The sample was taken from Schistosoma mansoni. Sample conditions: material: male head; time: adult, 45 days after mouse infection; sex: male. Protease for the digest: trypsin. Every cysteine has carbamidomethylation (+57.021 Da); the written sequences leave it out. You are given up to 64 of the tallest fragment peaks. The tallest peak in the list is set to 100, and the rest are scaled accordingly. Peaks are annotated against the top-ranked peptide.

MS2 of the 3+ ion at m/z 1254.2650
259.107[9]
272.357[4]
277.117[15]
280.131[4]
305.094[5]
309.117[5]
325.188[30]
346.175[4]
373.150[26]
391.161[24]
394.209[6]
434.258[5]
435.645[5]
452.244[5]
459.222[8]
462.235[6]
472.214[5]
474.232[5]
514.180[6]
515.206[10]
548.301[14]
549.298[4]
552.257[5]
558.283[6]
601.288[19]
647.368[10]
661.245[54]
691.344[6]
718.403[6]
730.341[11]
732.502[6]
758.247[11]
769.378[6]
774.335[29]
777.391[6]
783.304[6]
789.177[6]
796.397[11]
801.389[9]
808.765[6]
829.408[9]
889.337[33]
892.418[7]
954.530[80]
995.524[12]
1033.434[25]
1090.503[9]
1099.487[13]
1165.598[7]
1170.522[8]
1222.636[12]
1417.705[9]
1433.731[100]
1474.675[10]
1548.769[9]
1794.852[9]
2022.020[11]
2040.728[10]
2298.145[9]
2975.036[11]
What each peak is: 259.11: b2-H2O, 277.12: b2, 325.19: int(PVQ), 373.15: b3-H2O, 391.16: b3, 434.26: y4, 462.24: int(LYNA), 472.21: b4-H2O, 548.30: y5, 647.37: y6, 718.40: y7, 730.34: int(PVQFEE), 796.40: b7-H2O, 1222.64: y12, 1433.73: y14, 1548.77: y15
Leading candidate: EFNVPVQFEEVNFGFSDNLDPNGGLYNAVNSVTK (90%)
Mass error: +1.0 ppm
Taxon: Schistosoma mansoni
Observed mass: 3759.773 Da